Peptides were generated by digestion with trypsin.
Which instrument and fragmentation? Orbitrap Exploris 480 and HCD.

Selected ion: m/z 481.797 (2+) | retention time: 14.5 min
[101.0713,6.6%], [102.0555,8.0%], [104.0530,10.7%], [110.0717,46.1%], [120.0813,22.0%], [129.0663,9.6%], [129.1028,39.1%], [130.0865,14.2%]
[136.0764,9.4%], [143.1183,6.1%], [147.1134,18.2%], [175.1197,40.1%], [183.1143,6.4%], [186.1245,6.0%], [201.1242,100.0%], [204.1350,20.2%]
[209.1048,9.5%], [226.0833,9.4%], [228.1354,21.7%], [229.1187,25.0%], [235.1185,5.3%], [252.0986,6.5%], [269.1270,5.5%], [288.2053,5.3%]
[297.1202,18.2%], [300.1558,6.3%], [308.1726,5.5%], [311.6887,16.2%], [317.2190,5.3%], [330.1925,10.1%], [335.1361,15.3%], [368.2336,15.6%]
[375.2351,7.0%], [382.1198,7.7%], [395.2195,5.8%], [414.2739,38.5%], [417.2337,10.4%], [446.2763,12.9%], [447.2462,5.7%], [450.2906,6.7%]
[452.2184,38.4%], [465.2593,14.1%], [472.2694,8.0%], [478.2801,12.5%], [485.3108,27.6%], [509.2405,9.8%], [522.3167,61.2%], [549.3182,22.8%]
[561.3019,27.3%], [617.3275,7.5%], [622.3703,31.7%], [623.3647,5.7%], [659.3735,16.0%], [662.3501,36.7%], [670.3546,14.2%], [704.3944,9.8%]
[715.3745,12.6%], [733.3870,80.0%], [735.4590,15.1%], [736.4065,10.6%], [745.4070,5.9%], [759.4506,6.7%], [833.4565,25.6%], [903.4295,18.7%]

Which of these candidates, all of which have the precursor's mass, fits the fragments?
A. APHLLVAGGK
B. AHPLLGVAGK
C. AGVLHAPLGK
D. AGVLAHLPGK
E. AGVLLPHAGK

Option: C; peptide: AGVLHAPLGK. Matching b and y ions: 4 for A, 5 for B, 15 for C, 12 for D and 10 for E.

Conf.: high
Fragment ions:
* 101.0713 = a2
* 110.0717 = H immonium
* 129.0663 = b2
* 129.1028 = y1-18
* 130.0865 = y1-17
* 147.1134 = y1
* 186.1245 = y2-18
* 204.1350 = y2
* 228.1354 = b3
* 311.6887 = y6^2
* 317.2190 = y3
* 368.2336 = y7^2
* 414.2739 = y4
* 446.2763 = y9^2
* 478.2801 = b5
* 485.3108 = y5
* 549.3182 = b6
* 622.3703 = y6
* 735.4590 = y7
* 759.4506 = b8